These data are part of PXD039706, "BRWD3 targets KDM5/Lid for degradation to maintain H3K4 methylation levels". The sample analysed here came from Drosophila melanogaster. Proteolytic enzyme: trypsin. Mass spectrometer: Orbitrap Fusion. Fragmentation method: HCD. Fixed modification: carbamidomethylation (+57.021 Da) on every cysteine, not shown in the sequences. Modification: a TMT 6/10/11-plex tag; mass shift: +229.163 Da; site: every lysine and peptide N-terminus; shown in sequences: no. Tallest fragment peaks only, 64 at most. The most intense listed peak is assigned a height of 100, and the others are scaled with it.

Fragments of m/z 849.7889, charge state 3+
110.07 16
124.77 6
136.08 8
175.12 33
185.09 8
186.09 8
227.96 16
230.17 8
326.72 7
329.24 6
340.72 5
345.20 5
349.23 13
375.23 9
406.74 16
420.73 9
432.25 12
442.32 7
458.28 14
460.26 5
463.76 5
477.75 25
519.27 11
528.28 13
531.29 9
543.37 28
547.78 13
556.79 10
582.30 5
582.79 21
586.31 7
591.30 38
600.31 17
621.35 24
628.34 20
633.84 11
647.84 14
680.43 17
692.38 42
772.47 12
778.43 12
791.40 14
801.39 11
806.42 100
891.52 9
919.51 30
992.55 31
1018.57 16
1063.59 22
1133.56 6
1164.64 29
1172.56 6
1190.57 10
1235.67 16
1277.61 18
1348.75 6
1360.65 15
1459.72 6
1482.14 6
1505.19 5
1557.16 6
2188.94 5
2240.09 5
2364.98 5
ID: VLTHCNTGSLATAGYGTALGVVR
How sure: confident
Modified residues: only the fixed ones | Elemental formula: C107[13C]4H184N31[15N]O34S | Calculated monoisotopic mass: 2546.3478 Da | Error: -1.1 ppm | Share of listed intensity explained: 42% | Bond coverage: 15 of 22 | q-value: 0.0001 | Protein: Methylthioribose-1-phosphate isomerase (CG11334, Q9V9X4) | Taxon: Drosophila melanogaster | Observed mass: 2546.345 Da | Order not fixed by the main ion series: G14-Y15, G16-V22
Ion assignments:
591.30 b9-H2O++
175.12 y1+
992.55 y10+
1164.64 y12+
543.37 b3+
477.75 b6++
1063.59 y11+
600.31 b9++
680.43 b4+
110.07 immonium H
1235.67 y13+
647.84 b10-H2O++
528.28 b7++
547.78 b8-H2O++
772.47 y8+
519.27 b7-H2O++
556.79 b8++
420.73 b5++
230.17 cleaved tag
136.08 immonium Y
442.32 b2+
1348.75 y14+
329.24 b1+
340.72 b4++